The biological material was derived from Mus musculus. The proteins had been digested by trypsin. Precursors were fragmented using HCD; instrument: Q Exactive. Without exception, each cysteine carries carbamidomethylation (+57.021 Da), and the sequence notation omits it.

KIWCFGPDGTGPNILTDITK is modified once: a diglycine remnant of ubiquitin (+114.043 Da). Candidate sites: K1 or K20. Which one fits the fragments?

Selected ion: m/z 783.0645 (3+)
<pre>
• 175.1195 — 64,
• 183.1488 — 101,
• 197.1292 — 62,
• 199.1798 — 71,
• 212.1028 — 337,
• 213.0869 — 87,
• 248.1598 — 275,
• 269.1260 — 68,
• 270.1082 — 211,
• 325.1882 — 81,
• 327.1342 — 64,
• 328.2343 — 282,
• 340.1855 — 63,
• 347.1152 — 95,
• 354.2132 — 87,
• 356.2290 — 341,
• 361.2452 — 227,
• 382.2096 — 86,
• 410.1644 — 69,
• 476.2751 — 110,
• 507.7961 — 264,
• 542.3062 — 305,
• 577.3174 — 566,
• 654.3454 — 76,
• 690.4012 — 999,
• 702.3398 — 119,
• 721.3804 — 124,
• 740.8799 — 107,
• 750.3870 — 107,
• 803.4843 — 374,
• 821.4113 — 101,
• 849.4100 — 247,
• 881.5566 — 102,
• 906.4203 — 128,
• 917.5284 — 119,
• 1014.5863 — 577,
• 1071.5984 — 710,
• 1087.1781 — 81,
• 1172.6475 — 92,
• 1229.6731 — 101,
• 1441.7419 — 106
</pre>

Looking at y6 at 690.4012, y9 at 1014.5863 and y10 at 1071.5984, the match is with K1, not with K20. The modified site is K1, giving K(gg)IWCFGPDGTGPNILTDITK.

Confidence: near certain
Fragment matches:
248.1598  y2
361.2452  y3
476.2751  y4
577.3174  y5
690.4012  y6
803.4843  y7
917.5284  y8
1014.5863  y9
507.7961  y9++
1071.5984  y10
1172.6475  y11
1229.6731  y12
1441.7419  y14
721.3804  y14++
356.2290  b2
542.3062  b3
702.3398  b4
849.4100  b5
906.4203  b6
740.8799  y15-H2O++
328.2343  a2
821.4113  a5
212.1028  internal PN
213.0869  internal PD
269.1260  internal GPN
270.1082  internal GPD
325.1882  internal PNI
347.1152  internal WC
382.2096  internal GPNI
654.3454  internal PNILTD